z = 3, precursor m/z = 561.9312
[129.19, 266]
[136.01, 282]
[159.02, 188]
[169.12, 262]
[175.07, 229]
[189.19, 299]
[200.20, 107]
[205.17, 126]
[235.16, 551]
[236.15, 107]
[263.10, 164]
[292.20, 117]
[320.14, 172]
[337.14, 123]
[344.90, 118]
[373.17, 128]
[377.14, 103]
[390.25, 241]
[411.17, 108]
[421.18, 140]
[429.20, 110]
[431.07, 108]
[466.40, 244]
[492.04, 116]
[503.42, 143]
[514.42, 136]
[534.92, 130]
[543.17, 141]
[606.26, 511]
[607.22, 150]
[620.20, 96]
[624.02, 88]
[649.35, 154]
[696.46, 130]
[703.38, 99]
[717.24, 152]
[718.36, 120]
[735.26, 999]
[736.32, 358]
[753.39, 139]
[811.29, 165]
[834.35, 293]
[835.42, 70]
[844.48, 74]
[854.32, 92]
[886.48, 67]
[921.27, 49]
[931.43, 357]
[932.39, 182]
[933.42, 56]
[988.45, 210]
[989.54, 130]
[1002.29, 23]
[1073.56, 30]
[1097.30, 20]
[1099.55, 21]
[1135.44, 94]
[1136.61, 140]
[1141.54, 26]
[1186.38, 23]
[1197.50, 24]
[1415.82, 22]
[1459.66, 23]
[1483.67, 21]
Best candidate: DFGTQFGPVECLNTR
Assignment confidence: almost certain
Chemical formula: C73H110N20O24S | Monoisotopic mass: 1682.7723 Da | Mass error: -0.3 ppm | Bond coverage: 11 of 14 | Taxon: Xenopus laevis | Measured neutral mass: 1682.772 Da
Peak assignments: 175.07 [y1], 235.16 [a2], 263.10 [b2], 320.14 [b3], 373.17 [y3-NH3], 377.14 [b7^2], 390.25 [y3], 421.18 [b4], 466.40 [y8^2 or b9-H2O^2], 606.26 [y5], 607.22 [y5 isotope], 717.24 [y6-H2O], 735.26 [y6], 736.32 [y6 isotope], 753.39 [b7], 834.35 [y7], 835.42 [y7 isotope], 931.43 [y8], 932.39 [y8 isotope], 988.45 [y9], 989.54 [y9 isotope], 1135.44 [y10]

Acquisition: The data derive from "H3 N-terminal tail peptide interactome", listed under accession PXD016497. Organism: Xenopus laevis. The sample: material: egg extract; extract: biotinylated H3.3 N-terminal tail peptide pull-down, streptavidin beads. The proteins had been digested by trypsin. These are HCD spectra acquired on Orbitrap Fusion. Fragment masses are of low resolution, good to about 0.5 m/z.